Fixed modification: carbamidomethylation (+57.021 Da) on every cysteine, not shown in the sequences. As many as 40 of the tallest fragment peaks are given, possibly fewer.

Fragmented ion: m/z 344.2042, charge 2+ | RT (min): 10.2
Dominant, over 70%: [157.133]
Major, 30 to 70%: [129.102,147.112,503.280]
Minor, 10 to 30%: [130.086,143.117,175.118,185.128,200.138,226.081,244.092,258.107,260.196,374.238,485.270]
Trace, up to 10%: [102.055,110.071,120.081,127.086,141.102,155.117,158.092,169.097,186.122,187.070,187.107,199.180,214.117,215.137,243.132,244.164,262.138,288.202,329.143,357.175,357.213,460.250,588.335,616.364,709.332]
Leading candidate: VDAAALK
P(correct): 0.75
Runners-up: VDAALAK 0.10
More than one peptide fits the precursor and some of the fragments.
What each peak is (best match):
* 129.102 = y1-H2O
* 130.086 = y1-NH3
* 147.112 = y1
* 187.107 = a2
* 260.196 = y2
* 357.175 = b4
* 588.335 = y6

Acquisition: The protein sample was treated with trypsin for digestion. MS instrument: Q Exactive HF | fragmentation: HCD.